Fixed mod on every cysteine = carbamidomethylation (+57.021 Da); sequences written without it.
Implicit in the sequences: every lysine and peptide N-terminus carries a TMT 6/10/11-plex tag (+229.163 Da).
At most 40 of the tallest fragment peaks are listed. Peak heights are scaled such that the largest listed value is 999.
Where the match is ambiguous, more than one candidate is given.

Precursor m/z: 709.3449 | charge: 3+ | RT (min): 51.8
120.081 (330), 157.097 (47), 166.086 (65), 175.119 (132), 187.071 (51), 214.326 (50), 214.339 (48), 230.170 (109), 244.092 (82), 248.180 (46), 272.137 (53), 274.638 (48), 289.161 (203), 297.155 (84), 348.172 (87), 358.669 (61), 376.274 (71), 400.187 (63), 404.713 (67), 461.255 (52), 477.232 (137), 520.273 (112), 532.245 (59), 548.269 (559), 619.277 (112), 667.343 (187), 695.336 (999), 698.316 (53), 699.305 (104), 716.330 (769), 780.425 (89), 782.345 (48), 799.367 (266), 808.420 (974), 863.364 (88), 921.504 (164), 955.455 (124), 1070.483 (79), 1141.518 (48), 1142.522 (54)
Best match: SCAFLIADGVM(ox)PSNENR, probability 0.99
Mods: oxidation on M11 | Mass error: -0.3 ppm | Cleavages seen: 11 of 16 | Observed mass: 2125.013 Da
Fragment annotation: {"120.08": "imm F", "157.10": "int. GV", "175.12": "y(1)", "187.07": "int. AD", "230.17": "cleaved tag", "244.09": "int. NE", "272.14": "y(2)-NH3", "289.16": "y(2)", "358.67": "y(6)++", "477.23": "b(2)", "520.27": "a(3)", "532.25": "y(4)", "548.27": "b(3)", "619.28": "y(5)", "667.34": "a(4)", "695.34": "b(4)", "698.32": "y(6)-H2O", "699.31": "y(6)-NH3", "716.33": "y(6)", "780.43": "a(5)", "799.37": "y(7)-CH4SO", "808.42": "b(5)", "863.36": "y(7)", "921.50": "b(6)", "955.46": "y(9)-CH4SO", "1070.48": "y(10)-CH4SO", "1141.52": "y(11)-CH4SO", "1142.52": "y(11)-CH4SO iso1"}

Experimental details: Peptides were generated by digestion with trypsin.